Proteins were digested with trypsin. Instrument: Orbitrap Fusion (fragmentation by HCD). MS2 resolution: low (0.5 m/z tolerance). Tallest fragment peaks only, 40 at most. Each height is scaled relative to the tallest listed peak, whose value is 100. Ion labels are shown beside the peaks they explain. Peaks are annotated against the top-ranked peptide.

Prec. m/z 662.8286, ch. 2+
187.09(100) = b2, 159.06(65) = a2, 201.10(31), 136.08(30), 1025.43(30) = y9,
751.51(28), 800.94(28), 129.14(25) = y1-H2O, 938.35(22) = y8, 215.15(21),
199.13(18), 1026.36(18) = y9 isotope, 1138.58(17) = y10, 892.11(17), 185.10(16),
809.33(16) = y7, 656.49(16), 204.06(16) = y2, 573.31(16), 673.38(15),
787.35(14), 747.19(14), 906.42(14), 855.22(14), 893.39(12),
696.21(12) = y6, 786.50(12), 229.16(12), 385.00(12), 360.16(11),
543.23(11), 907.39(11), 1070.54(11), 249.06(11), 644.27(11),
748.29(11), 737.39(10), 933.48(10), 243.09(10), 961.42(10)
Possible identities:
1) SVLSELDMM(+15.99)VGK | tentative
2) SVLSELDM(+15.99)MVGK | tentative